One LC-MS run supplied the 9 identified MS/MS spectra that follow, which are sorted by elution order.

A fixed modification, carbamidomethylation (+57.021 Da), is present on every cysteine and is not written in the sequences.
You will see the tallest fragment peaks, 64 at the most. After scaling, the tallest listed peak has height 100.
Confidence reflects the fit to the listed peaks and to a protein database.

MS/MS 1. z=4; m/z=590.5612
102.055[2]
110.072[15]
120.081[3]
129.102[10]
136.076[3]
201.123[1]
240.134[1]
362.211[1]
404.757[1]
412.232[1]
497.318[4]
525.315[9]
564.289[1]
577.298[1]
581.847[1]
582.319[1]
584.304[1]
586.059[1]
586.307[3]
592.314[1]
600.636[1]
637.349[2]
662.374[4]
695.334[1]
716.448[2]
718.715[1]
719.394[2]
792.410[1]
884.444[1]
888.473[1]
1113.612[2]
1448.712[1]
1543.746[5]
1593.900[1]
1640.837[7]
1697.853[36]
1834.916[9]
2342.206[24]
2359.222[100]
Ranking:
1) RAPSIHGGSGGRGVSVSSTRFVTS (90%)
Elemental formula: C98H163N35O33 | Intensity explained: 75%
Peak identities:
102.055[2] [n/a]
110.072[15] [immonium H]
120.081[3] [immonium F]
129.102[10] [n/a]
136.076[3] [n/a]
201.123[1] [n/a]
240.134[1] [n/a]
362.211[1] [n/a]
404.757[1] [n/a]
412.232[1] [b4]
497.318[4] [a5]
525.315[9] [b5]
564.289[1] [n/a]
577.298[1] [n/a]
581.847[1] [n/a]
582.319[1] [n/a]
584.304[1] [b19^3+]
586.059[1] [p-H2O^4+]
586.307[3] [p-NH3^4+]
592.314[1] [y5-NH3]
600.636[1] [n/a]
637.349[2] [n/a]
662.374[4] [b6]
695.334[1] [n/a]
716.448[2] [n/a]
718.715[1] [n/a]
719.394[2] [b7]
792.410[1] [y16^2+]
884.444[1] [y8]
888.473[1] [n/a]
1113.612[2] [n/a]
1448.712[1] [n/a]
1543.746[5] [n/a]
1593.900[1] [n/a]
1640.837[7] [y17]
1697.853[36] [y18]
1834.916[9] [y19]
2342.206[24] [n/a]
2359.222[100] [p]

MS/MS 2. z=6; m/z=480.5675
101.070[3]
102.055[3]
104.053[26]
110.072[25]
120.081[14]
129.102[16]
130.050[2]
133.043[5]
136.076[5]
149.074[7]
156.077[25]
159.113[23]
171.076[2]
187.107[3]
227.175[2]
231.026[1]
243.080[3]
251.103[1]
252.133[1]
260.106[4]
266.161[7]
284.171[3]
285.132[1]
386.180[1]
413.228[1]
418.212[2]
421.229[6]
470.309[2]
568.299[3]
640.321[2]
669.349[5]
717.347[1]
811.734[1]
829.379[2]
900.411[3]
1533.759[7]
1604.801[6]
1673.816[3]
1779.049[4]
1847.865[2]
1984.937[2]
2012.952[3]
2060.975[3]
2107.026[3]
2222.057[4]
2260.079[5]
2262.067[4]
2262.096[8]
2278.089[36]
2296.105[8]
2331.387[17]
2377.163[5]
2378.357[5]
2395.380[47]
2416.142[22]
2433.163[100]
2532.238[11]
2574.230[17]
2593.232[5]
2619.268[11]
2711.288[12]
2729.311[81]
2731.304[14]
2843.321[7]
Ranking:
1) MQSVGNMRKCSTSRLLEACTFHKH (90%)
Elemental formula: C118H196N40O36S4 | Intensity explained: 61%
Peak identities:
101.070[3] [immonium Q]
102.055[3] [immonium E]
104.053[26] [immonium M]
110.072[25] [immonium H]
120.081[14] [immonium F]
129.102[16] [n/a]
130.050[2] [n/a]
133.043[5] [immonium C(cam)]
136.076[5] [n/a]
149.074[7] [n/a]
156.077[25] [y1]
159.113[23] [internal SV-CO]
171.076[2] [n/a]
187.107[3] [internal SV]
227.175[2] [internal LL]
231.026[1] [n/a]
243.080[3] [b2-NH3]
251.103[1] [n/a]
252.133[1] [n/a]
260.106[4] [b2]
266.161[7] [y2-H2O]
284.171[3] [y2]
285.132[1] [n/a]
386.180[1] [internal TFH]
413.228[1] [internal FHK]
418.212[2] [n/a]
421.229[6] [y3]
470.309[2] [internal SRLL]
568.299[3] [y4]
640.321[2] [n/a]
669.349[5] [y5]
717.347[1] [n/a]
811.734[1] [y20^3+]
829.379[2] [y6]
900.411[3] [y7]
1533.759[7] [n/a]
1604.801[6] [n/a]
1673.816[3] [n/a]
1779.049[4] [n/a]
1847.865[2] [n/a]
1984.937[2] [n/a]
2012.952[3] [n/a]
2060.975[3] [n/a]
2107.026[3] [n/a]
2222.057[4] [n/a]
2260.079[5] [n/a]
2262.067[4] [n/a]
2262.096[8] [y18]
2278.089[36] [n/a]
2296.105[8] [n/a]
2331.387[17] [n/a]
2377.163[5] [n/a]
2378.357[5] [n/a]
2395.380[47] [n/a]
2416.142[22] [y20-NH3]
2433.163[100] [y20]
2532.238[11] [y21]
2574.230[17] [n/a]
2593.232[5] [n/a]
2619.268[11] [y22]
2711.288[12] [n/a]
2729.311[81] [y23-H2O]
2731.304[14] [n/a]
2843.321[7] [n/a]

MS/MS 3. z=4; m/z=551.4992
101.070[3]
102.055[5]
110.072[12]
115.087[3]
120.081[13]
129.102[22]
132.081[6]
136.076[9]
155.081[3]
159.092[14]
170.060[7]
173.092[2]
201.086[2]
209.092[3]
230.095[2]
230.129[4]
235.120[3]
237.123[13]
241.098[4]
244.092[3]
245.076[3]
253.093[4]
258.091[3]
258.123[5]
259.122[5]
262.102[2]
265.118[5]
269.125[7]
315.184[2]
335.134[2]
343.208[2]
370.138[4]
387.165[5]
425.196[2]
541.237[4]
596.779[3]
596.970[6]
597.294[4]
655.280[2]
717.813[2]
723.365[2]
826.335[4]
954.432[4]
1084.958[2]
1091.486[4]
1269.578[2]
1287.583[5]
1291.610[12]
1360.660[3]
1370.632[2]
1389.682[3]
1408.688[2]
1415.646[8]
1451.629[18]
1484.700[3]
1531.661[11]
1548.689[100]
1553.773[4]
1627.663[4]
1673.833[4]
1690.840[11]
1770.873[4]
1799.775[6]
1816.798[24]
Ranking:
1) WAEPGNPCVTHKCEKFQD (99%)
Elemental formula: C95H139N27O30S2 | Intensity explained: 63%
Peak identities:
101.070[3] [immonium Q]
102.055[5] [immonium E]
110.072[12] [immonium H]
115.087[3] [n/a]
120.081[13] [immonium F]
129.102[22] [n/a]
132.081[6] [n/a]
136.076[9] [n/a]
155.081[3] [internal PG]
159.092[14] [immonium W]
170.060[7] [n/a]
173.092[2] [internal AE-CO]
201.086[2] [internal AE]
209.092[3] [n/a]
230.095[2] [internal PC-CO]
230.129[4] [a2]
235.120[3] [n/a]
237.123[13] [n/a]
241.098[4] [n/a]
244.092[3] [y2-H2O]
245.076[3] [y2-NH3]
253.093[4] [n/a]
258.091[3] [internal PC]
258.123[5] [b2]
259.122[5] [n/a]
262.102[2] [y2]
265.118[5] [n/a]
269.125[7] [internal PGN]
315.184[2] [n/a]
335.134[2] [n/a]
343.208[2] [n/a]
370.138[4] [n/a]
387.165[5] [b3]
425.196[2] [n/a]
541.237[4] [b5]
596.779[3] [y9^2+]
596.970[6] [n/a]
597.294[4] [n/a]
655.280[2] [b6]
717.813[2] [y11-NH3^2+]
723.365[2] [n/a]
826.335[4] [y6]
954.432[4] [y7]
1084.958[2] [n/a]
1091.486[4] [y8]
1269.578[2] [n/a]
1287.583[5] [n/a]
1291.610[12] [y10]
1360.660[3] [n/a]
1370.632[2] [n/a]
1389.682[3] [n/a]
1408.688[2] [n/a]
1415.646[8] [n/a]
1451.629[18] [y11]
1484.700[3] [n/a]
1531.661[11] [y12-NH3]
1548.689[100] [y12]
1553.773[4] [n/a]
1627.663[4] [n/a]
1673.833[4] [n/a]
1690.840[11] [n/a]
1770.873[4] [n/a]
1799.775[6] [y15-NH3]
1816.798[24] [y15]

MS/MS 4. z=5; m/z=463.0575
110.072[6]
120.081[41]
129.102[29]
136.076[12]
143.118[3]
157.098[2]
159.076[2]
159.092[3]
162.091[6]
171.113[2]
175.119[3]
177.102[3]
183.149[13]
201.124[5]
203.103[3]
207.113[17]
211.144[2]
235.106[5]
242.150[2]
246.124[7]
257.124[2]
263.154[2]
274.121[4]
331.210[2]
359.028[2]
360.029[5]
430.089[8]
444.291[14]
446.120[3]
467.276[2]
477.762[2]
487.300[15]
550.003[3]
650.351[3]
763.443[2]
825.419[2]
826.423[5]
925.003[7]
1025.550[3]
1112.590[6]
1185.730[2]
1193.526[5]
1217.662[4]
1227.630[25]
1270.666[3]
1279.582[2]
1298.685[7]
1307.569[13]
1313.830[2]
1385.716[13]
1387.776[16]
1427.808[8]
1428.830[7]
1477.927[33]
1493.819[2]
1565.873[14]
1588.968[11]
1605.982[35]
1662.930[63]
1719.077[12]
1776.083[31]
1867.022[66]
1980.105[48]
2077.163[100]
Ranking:
1) FSPIGFPHKRPHFLYPKSR (99%)
Elemental formula: C112H163N31O23 | Intensity explained: 55%
Peak identities:
110.072[6] [immonium H]
120.081[41] [immonium F]
129.102[29] [n/a]
136.076[12] [immonium Y]
143.118[3] [internal IG-CO]
157.098[2] [n/a]
159.076[2] [n/a]
159.092[3] [n/a]
162.091[6] [n/a]
171.113[2] [internal IG]
175.119[3] [y1]
177.102[3] [n/a]
183.149[13] [internal PI-CO]
201.124[5] [n/a]
203.103[3] [n/a]
207.113[17] [a2]
211.144[2] [internal PI]
235.106[5] [b2]
242.150[2] [n/a]
246.124[7] [n/a]
257.124[2] [n/a]
263.154[2] [n/a]
274.121[4] [n/a]
331.210[2] [n/a]
359.028[2] [n/a]
360.029[5] [n/a]
430.089[8] [n/a]
444.291[14] [n/a]
446.120[3] [n/a]
467.276[2] [n/a]
477.762[2] [n/a]
487.300[15] [y4]
550.003[3] [n/a]
650.351[3] [y5]
763.443[2] [y6]
825.419[2] [n/a]
826.423[5] [n/a]
925.003[7] [y15-H2O^2+]
1025.550[3] [b17^2+]
1112.590[6] [n/a]
1185.730[2] [n/a]
1193.526[5] [n/a]
1217.662[4] [n/a]
1227.630[25] [n/a]
1270.666[3] [n/a]
1279.582[2] [n/a]
1298.685[7] [n/a]
1307.569[13] [n/a]
1313.830[2] [n/a]
1385.716[13] [n/a]
1387.776[16] [n/a]
1427.808[8] [n/a]
1428.830[7] [y11]
1477.927[33] [n/a]
1493.819[2] [n/a]
1565.873[14] [y12]
1588.968[11] [n/a]
1605.982[35] [n/a]
1662.930[63] [y13]
1719.077[12] [n/a]
1776.083[31] [n/a]
1867.022[66] [y15]
1980.105[48] [y16]
2077.163[100] [y17]

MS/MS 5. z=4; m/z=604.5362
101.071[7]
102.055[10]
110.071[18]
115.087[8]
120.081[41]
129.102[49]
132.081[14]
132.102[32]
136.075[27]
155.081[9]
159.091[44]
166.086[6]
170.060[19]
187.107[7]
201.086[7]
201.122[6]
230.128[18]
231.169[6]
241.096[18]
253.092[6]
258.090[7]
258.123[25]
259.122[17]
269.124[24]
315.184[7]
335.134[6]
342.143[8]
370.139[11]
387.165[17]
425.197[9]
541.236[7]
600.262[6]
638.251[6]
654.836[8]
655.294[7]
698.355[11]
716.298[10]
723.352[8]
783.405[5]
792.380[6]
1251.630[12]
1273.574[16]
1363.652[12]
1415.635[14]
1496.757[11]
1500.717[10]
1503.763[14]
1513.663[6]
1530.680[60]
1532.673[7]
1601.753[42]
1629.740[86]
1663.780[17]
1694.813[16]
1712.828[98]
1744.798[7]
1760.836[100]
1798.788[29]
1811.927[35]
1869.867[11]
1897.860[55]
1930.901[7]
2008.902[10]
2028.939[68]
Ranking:
1) WAEPGNPCVTHKCEKFQDVL (90%)
Elemental formula: C106H159N29O32S2 | Intensity explained: 36%
Peak identities:
101.071[7] [immonium Q]
102.055[10] [immonium E]
110.071[18] [immonium H]
115.087[8] [n/a]
120.081[41] [immonium F]
129.102[49] [n/a]
132.081[14] [n/a]
132.102[32] [y1]
136.075[27] [n/a]
155.081[9] [n/a]
159.091[44] [immonium W]
166.086[6] [n/a]
170.060[19] [n/a]
187.107[7] [n/a]
201.086[7] [n/a]
201.122[6] [n/a]
230.128[18] [a2]
231.169[6] [y2]
241.096[18] [n/a]
253.092[6] [n/a]
258.090[7] [n/a]
258.123[25] [b2]
259.122[17] [n/a]
269.124[24] [internal PGN]
315.184[7] [n/a]
335.134[6] [n/a]
342.143[8] [n/a]
370.139[11] [n/a]
387.165[17] [b3]
425.197[9] [n/a]
541.236[7] [b5]
600.262[6] [n/a]
638.251[6] [b6-NH3]
654.836[8] [n/a]
655.294[7] [b6]
698.355[11] [n/a]
716.298[10] [n/a]
723.352[8] [n/a]
783.405[5] [n/a]
792.380[6] [n/a]
1251.630[12] [n/a]
1273.574[16] [n/a]
1363.652[12] [n/a]
1415.635[14] [n/a]
1496.757[11] [n/a]
1500.717[10] [n/a]
1503.763[14] [y12]
1513.663[6] [n/a]
1530.680[60] [n/a]
1532.673[7] [n/a]
1601.753[42] [n/a]
1629.740[86] [n/a]
1663.780[17] [y13]
1694.813[16] [n/a]
1712.828[98] [n/a]
1744.798[7] [n/a]
1760.836[100] [y14]
1798.788[29] [n/a]
1811.927[35] [n/a]
1869.867[11] [n/a]
1897.860[55] [n/a]
1930.901[7] [n/a]
2008.902[10] [n/a]
2028.939[68] [y17]

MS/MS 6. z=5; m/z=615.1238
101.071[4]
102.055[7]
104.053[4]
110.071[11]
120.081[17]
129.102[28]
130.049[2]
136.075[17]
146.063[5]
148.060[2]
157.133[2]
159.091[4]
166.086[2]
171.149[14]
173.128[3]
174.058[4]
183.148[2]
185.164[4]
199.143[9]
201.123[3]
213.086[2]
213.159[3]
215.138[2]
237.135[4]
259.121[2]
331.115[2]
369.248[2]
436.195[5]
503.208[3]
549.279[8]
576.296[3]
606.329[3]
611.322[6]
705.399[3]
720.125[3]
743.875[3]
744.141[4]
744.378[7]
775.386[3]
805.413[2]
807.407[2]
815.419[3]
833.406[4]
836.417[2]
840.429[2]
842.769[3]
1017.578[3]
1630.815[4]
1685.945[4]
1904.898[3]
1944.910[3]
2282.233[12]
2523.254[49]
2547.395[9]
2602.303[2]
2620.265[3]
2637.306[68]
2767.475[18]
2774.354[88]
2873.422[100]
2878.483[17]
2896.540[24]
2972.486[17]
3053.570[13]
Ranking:
1) VVVHNPSRPWWERYQPISYKICTR (90%)
Elemental formula: C141H211N41O35S | Intensity explained: 56%
Peak identities:
101.071[4] [immonium Q]
102.055[7] [immonium E]
104.053[4] [n/a]
110.071[11] [immonium H]
120.081[17] [n/a]
129.102[28] [n/a]
130.049[2] [n/a]
136.075[17] [immonium Y]
146.063[5] [n/a]
148.060[2] [n/a]
157.133[2] [n/a]
159.091[4] [immonium W]
166.086[2] [n/a]
171.149[14] [a2]
173.128[3] [internal IS-CO]
174.058[4] [n/a]
183.148[2] [n/a]
185.164[4] [n/a]
199.143[9] [b2]
201.123[3] [internal IS]
213.086[2] [n/a]
213.159[3] [n/a]
215.138[2] [n/a]
237.135[4] [internal VH]
259.121[2] [n/a]
331.115[2] [n/a]
369.248[2] [n/a]
436.195[5] [y3]
503.208[3] [n/a]
549.279[8] [y4]
576.296[3] [n/a]
606.329[3] [n/a]
611.322[6] [n/a]
705.399[3] [n/a]
720.125[3] [n/a]
743.875[3] [n/a]
744.141[4] [n/a]
744.378[7] [b12^2+]
775.386[3] [n/a]
805.413[2] [n/a]
807.407[2] [n/a]
815.419[3] [n/a]
833.406[4] [n/a]
836.417[2] [n/a]
840.429[2] [y6]
842.769[3] [n/a]
1017.578[3] [n/a]
1630.815[4] [n/a]
1685.945[4] [n/a]
1904.898[3] [n/a]
1944.910[3] [n/a]
2282.233[12] [n/a]
2523.254[49] [n/a]
2547.395[9] [n/a]
2602.303[2] [n/a]
2620.265[3] [y20-NH3]
2637.306[68] [y20]
2767.475[18] [n/a]
2774.354[88] [y21]
2873.422[100] [y22]
2878.483[17] [n/a]
2896.540[24] [n/a]
2972.486[17] [y23]
3053.570[13] [n/a]

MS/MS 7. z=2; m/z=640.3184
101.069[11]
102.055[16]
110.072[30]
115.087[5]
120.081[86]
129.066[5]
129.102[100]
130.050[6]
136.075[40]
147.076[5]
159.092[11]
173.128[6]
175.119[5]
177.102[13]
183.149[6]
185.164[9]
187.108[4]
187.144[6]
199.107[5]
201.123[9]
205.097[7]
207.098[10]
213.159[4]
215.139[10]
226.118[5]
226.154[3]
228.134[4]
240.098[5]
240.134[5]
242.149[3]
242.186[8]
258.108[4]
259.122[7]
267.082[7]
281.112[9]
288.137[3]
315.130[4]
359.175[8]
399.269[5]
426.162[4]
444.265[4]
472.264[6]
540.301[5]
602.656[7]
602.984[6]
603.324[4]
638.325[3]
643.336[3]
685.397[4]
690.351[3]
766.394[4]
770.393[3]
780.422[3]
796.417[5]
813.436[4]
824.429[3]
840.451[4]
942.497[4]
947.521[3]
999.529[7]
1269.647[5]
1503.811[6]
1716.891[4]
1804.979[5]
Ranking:
1) IKMALQQEGFD (90%)
Elemental formula: C56H90N14O18S | Intensity explained: 25%
Peak identities:
101.069[11] [immonium Q]
102.055[16] [immonium E]
110.072[30] [n/a]
115.087[5] [n/a]
120.081[86] [immonium F]
129.066[5] [n/a]
129.102[100] [n/a]
130.050[6] [n/a]
136.075[40] [n/a]
147.076[5] [n/a]
159.092[11] [n/a]
173.128[6] [n/a]
175.119[5] [n/a]
177.102[13] [n/a]
183.149[6] [n/a]
185.164[9] [n/a]
187.108[4] [n/a]
187.144[6] [n/a]
199.107[5] [n/a]
201.123[9] [n/a]
205.097[7] [n/a]
207.098[10] [n/a]
213.159[4] [n/a]
215.139[10] [n/a]
226.118[5] [n/a]
226.154[3] [n/a]
228.134[4] [n/a]
240.098[5] [n/a]
240.134[5] [n/a]
242.149[3] [n/a]
242.186[8] [b2]
258.108[4] [n/a]
259.122[7] [n/a]
267.082[7] [n/a]
281.112[9] [y2]
288.137[3] [n/a]
315.130[4] [internal QEG]
359.175[8] [n/a]
399.269[5] [n/a]
426.162[4] [n/a]
444.265[4] [b4]
472.264[6] [n/a]
540.301[5] [n/a]
602.656[7] [n/a]
602.984[6] [n/a]
603.324[4] [n/a]
638.325[3] [n/a]
643.336[3] [n/a]
685.397[4] [b6]
690.351[3] [n/a]
766.394[4] [n/a]
770.393[3] [n/a]
780.422[3] [n/a]
796.417[5] [n/a]
813.436[4] [n/a]
824.429[3] [n/a]
840.451[4] [n/a]
942.497[4] [b8]
947.521[3] [n/a]
999.529[7] [b9]
1269.647[5] [n/a]
1503.811[6] [n/a]
1716.891[4] [n/a]
1804.979[5] [n/a]

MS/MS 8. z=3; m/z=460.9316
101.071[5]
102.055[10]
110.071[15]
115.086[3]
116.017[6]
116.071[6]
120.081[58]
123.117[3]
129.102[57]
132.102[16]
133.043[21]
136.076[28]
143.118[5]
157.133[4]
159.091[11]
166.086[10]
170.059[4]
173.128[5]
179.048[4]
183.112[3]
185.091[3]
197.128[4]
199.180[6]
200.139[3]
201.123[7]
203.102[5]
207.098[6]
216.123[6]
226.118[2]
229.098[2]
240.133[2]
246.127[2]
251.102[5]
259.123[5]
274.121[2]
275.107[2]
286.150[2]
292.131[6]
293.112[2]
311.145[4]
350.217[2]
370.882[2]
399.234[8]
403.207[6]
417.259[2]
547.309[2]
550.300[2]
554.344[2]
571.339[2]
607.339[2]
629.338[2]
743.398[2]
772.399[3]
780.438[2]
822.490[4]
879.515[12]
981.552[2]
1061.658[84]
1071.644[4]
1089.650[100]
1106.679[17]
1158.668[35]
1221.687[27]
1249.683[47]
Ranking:
1) ERLPIGRGPLCL (99%)
Elemental formula: C60H105N19O16S | Intensity explained: 48%
Peak identities:
101.071[5] [n/a]
102.055[10] [a1]
110.071[15] [n/a]
115.086[3] [n/a]
116.017[6] [n/a]
116.071[6] [n/a]
120.081[58] [n/a]
123.117[3] [n/a]
129.102[57] [n/a]
132.102[16] [y1]
133.043[21] [immonium C(cam)]
136.076[28] [n/a]
143.118[5] [n/a]
157.133[4] [n/a]
159.091[11] [n/a]
166.086[10] [n/a]
170.059[4] [n/a]
173.128[5] [n/a]
179.048[4] [n/a]
183.112[3] [n/a]
185.091[3] [n/a]
197.128[4] [n/a]
199.180[6] [n/a]
200.139[3] [n/a]
201.123[7] [n/a]
203.102[5] [n/a]
207.098[6] [n/a]
216.123[6] [n/a]
226.118[2] [n/a]
229.098[2] [n/a]
240.133[2] [b4-NH3^2+]
246.127[2] [n/a]
251.102[5] [n/a]
259.123[5] [n/a]
274.121[2] [y2-H2O]
275.107[2] [n/a]
286.150[2] [b2]
292.131[6] [y2]
293.112[2] [n/a]
311.145[4] [n/a]
350.217[2] [n/a]
370.882[2] [n/a]
399.234[8] [b3]
403.207[6] [n/a]
417.259[2] [n/a]
547.309[2] [n/a]
550.300[2] [n/a]
554.344[2] [n/a]
571.339[2] [n/a]
607.339[2] [n/a]
629.338[2] [n/a]
743.398[2] [n/a]
772.399[3] [n/a]
780.438[2] [n/a]
822.490[4] [b7]
879.515[12] [b8]
981.552[2] [n/a]
1061.658[84] [a10]
1071.644[4] [b10-H2O]
1089.650[100] [b10]
1106.679[17] [n/a]
1158.668[35] [n/a]
1221.687[27] [a11]
1249.683[47] [b11]

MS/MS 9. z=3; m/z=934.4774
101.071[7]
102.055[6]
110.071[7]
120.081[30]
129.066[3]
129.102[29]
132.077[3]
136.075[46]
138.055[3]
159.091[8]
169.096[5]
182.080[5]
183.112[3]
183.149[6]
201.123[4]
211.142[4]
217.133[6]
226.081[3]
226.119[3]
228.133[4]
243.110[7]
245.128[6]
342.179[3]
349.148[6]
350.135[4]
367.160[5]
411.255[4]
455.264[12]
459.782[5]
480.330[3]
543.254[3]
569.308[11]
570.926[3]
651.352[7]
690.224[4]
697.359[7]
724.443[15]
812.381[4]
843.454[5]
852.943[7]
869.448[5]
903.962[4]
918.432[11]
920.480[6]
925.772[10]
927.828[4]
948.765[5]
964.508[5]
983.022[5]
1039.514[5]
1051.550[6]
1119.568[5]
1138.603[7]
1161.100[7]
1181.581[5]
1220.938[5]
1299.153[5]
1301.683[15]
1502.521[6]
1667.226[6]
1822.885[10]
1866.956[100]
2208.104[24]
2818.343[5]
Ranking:
1) PLRIPFPPYGYPFGTYPPFLNQGY (90%)
Elemental formula: C141H189N29O32 | Intensity explained: 65%
Peak identities:
101.071[7] [immonium Q]
102.055[6] [n/a]
110.071[7] [n/a]
120.081[30] [immonium F]
129.066[3] [n/a]
129.102[29] [n/a]
132.077[3] [n/a]
136.075[46] [immonium Y]
138.055[3] [n/a]
159.091[8] [n/a]
169.096[5] [n/a]
182.080[5] [y1]
183.112[3] [n/a]
183.149[6] [a2]
201.123[4] [n/a]
211.142[4] [b2]
217.133[6] [internal PF-CO]
226.081[3] [n/a]
226.119[3] [n/a]
228.133[4] [internal LN]
243.110[7] [internal NQ]
245.128[6] [internal PF]
342.179[3] [internal PFP]
349.148[6] [y3-H2O]
350.135[4] [y3-NH3]
367.160[5] [y3]
411.255[4] [b7^2+]
455.264[12] [internal IPFP]
459.782[5] [b8^2+]
480.330[3] [b4]
543.254[3] [n/a]
569.308[11] [internal PPFLN]
570.926[3] [n/a]
651.352[7] [b11^2+]
690.224[4] [n/a]
697.359[7] [internal PPFLNQ]
724.443[15] [b6]
812.381[4] [n/a]
843.454[5] [b15-H2O^2+]
852.943[7] [n/a]
869.448[5] [n/a]
903.962[4] [n/a]
918.432[11] [y8-NH3]
920.480[6] [n/a]
925.772[10] [n/a]
927.828[4] [n/a]
948.765[5] [n/a]
964.508[5] [n/a]
983.022[5] [n/a]
1039.514[5] [n/a]
1051.550[6] [n/a]
1119.568[5] [n/a]
1138.603[7] [n/a]
1161.100[7] [b20^2+]
1181.581[5] [y10-H2O]
1220.938[5] [n/a]
1299.153[5] [n/a]
1301.683[15] [b11]
1502.521[6] [n/a]
1667.226[6] [n/a]
1822.885[10] [n/a]
1866.956[100] [b16]
2208.104[24] [b19]
2818.343[5] [n/a]

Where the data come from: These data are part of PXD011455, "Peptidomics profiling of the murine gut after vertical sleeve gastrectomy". The specimen is from Mus musculus. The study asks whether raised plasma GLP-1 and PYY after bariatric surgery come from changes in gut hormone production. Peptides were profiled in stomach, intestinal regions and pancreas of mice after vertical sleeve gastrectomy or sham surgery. Recorded for this sample: extract: 80% acetonitrile supernatant, HLB solid phase extraction, reduced and alkylated peptides. Prep note: protease digestion skipped. Source instrument: Q Exactive.